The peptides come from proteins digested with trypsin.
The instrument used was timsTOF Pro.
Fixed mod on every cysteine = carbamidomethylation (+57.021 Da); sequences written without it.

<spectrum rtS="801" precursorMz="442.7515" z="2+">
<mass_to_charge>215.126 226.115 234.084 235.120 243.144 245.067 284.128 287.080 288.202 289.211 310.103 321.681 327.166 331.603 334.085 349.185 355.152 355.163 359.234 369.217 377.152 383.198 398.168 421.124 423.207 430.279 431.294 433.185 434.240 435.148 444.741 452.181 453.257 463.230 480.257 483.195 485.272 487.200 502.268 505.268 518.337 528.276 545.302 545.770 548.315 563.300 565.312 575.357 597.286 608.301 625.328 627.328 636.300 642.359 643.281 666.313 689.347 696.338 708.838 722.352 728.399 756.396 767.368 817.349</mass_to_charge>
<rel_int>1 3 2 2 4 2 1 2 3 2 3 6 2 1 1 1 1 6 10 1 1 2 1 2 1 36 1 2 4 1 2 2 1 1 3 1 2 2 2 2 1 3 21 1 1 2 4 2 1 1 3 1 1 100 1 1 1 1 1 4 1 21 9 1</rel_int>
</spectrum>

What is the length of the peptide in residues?
The peptide is 8 residues long.

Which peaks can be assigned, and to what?
y2 at 288.20, y3 at 359.23, y4 at 430.28, y5 at 545.30, y6 at 642.36, y6 2+ at 321.68, y7 at 756.40, b2 at 243.14, y5-NH3 at 528.28, y6-NH3 at 625.33, b2-NH3 at 226.12, precursor-NH3 2+ at 434.24, int PDAA at 355.16, int NPDA at 398.17

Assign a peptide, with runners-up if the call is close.
KNPDAALR, probability 0.99

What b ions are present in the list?
b2.